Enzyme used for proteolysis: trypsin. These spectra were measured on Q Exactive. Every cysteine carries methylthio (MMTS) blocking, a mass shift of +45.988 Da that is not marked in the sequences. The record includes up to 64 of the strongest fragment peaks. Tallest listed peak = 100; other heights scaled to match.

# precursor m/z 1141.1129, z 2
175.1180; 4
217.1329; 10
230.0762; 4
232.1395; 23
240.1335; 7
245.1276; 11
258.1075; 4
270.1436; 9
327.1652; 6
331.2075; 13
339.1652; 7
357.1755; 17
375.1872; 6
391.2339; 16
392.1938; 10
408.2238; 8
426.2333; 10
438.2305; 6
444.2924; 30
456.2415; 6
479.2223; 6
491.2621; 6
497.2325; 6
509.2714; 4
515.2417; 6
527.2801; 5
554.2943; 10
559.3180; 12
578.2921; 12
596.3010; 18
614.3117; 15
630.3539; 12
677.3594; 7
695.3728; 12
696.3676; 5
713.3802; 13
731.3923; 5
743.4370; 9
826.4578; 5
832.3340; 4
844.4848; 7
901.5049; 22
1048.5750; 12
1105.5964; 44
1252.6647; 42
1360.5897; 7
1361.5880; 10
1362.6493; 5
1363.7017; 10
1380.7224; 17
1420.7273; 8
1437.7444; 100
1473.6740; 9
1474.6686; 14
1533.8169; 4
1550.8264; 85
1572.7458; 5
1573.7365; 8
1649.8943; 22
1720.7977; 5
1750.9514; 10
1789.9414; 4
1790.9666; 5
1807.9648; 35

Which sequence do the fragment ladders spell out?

For the precursor at m/z 1141.1129 in charge state 2+, the neutral mass is 2280.211 Da.

y-ion ladder, read starting at the C-terminus, from H2O plus a proton (19.018):
y1 175.1180: +156.1002 = R
y2 232.1395: +57.0215 = G
y3 331.2075: +99.0680 = V
y4 444.2924: +113.0849 = L/I
y5 559.3180: +115.0256 = D
y6 630.3539: +71.0359 = A
y7 743.4370: +113.0831 = L/I
y? 1048.5750: +305.1380 = a stretch that the mass alone does not identify
y? 1105.5964: +57.0214 = G
y? 1252.6647: +147.0683 = F
y? 1550.8264: +298.1617 = a stretch that the mass alone does not identify
y? 1649.8943: +99.0679 = V
y? 1750.9514: +101.0571 = T
y? 1807.9648: +57.0134 = G
End of the y ladder to MH+: 473.25 = a stretch that the mass alone does not identify

We read the b series from the N-terminus, starting from a proton (1.007):
b? 375.1872: +374.1799 = a stretch that the mass alone does not identify
b? 731.3923: +356.2051 = a stretch that the mass alone does not identify
b? 844.4848: +113.0925 = L/I
b? 901.5049: +57.0201 = G
b? 1380.7224: +479.2175 = a stretch that the mass alone does not identify
b? 1437.7444: +57.0220 = G

The complement of y 1807.9648 lies 99.07 from b 375.1872: V
The complement of y 1252.6647 lies 128.06 from b 901.5049: Q
The complement of y 1048.5750 lies 147.07 from b 1380.7224: F
The complement of y 743.4370 lies 101.04 from b 1437.7444: T

Result: [374.1799 Da]VGTVLGQFGFGTLADLVGR, incomplete where a mass is shown. Leu and Ile weigh the same, so both are written L.

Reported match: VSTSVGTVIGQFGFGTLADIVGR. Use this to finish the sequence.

374.1799: VSTS, 374.180 by calculation
Calculated mass 2280.211 Da; observed 2280.211 Da.

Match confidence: 99%
Annotation: [(175.1180, "y1"), (232.1395, "y2"), (270.1436, "b3-H2O"), (331.2075, "y3"), (357.1755, "b4-H2O"), (375.1872, "b4"), (444.2924, "y4"), (456.2415, "b5-H2O"), (559.3180, "y5"), (614.3117, "b7-H2O"), (630.3539, "y6"), (713.3802, "b8-H2O"), (731.3923, "b8"), (743.4370, "y7"), (826.4578, "b9-H2O"), (844.4848, "b9"), (901.5049, "b10"), (1048.5750, "y10"), (1105.5964, "y11"), (1252.6647, "y12"), (1380.7224, "b14"), (1437.7444, "b15"), (1533.8169, "y15-NH3"), (1550.8264, "y15"), (1649.8943, "y16"), (1750.9514, "y17"), (1789.9414, "y18-H2O"), (1807.9648, "y18")]